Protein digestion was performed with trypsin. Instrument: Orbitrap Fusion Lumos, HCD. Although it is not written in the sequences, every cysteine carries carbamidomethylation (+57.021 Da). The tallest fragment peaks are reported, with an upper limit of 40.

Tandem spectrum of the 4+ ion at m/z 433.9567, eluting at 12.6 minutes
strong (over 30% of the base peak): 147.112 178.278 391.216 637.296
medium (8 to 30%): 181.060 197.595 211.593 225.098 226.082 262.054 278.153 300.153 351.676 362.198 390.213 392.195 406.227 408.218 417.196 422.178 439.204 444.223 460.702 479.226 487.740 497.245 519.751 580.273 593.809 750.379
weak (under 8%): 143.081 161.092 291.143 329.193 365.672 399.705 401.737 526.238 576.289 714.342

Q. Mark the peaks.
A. y1 +K at 147.112, y2 +M at 278.153, y3 +N at 392.195, y4 +S at 479.226, y5 +T at 580.273, y6 +G at 637.296, y7 +L at 750.379, y8 2+ +H at 444.223, y9 2+ +S at 487.740, y14 3+ at 497.245, b2-H2O at 226.082, b4-H2O at 439.204, b5-H2O at 526.238

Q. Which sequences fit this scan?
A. ENGRSTNSHLGTSNMK
Estimated confidence: firm
Runners-up: none in contention

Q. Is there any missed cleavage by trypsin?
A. 1, namely after R4.